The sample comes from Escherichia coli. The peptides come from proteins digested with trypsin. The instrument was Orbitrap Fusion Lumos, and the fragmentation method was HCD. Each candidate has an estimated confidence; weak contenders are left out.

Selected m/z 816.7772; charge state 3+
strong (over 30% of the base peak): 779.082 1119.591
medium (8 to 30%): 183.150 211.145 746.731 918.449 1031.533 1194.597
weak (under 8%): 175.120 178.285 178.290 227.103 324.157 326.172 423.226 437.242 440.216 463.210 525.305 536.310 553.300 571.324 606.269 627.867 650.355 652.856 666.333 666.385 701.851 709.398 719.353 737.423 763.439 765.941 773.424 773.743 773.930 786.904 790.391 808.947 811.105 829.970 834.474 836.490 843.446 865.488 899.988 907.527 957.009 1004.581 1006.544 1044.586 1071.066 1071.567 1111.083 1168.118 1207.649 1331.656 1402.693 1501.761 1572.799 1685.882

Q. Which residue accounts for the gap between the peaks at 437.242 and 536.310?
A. A gap of 99.068 fits valine (V), residue mass 99.068.

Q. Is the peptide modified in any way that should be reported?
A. Yes. Modification entry: methylation on E18 and carbamidomethylation on C19.

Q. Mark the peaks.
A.
175.120: y1 +R
463.210: y3 +C[Carbamidomethyl]Q
606.269: y4 +E[Methyl]
719.353: y5 +L
790.391: y6 +A
918.449: y7 +Q
1031.533: y8 +L
1194.597: y9 +Y
1331.656: y10 +H
666.333: y10^2
1402.693: y11 +A
701.851: y11^2
1501.761: y12 +V
1572.799: y13 +A
786.904: y13^2
1685.882: y14 +I
843.446: y14^2
899.988: y15^2 +L
957.009: y16^2 +N
1006.544: y17^2 +V
1071.066: y18^2 +E
1119.591: y19^2 +P
746.731: y19^3
1168.118: y20^2 +P
779.082: y20^3
211.145: b2 +LP
437.242: b4 +PE
536.310: b5 +V
650.355: b6 +N
763.439: b7 +L
627.867: b12^2
709.398: b13^2 +Y
765.941: b14^2 +L
829.970: b15^2 +Q
865.488: b16^2 +A
1111.083: y19-17^2
183.150: a2
811.105: precursor-17^3
227.103: int PE
324.157: int PPE
326.172: int PEV
423.226: int PPEV
440.216: int PEVN
553.300: int PEVNL
666.385: int PEVNLI
1071.567: y18^2+i

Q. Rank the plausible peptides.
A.
#1 LPPEVNLIAVAHYLQALE[Methyl]C[Carbamidomethyl]QR | strong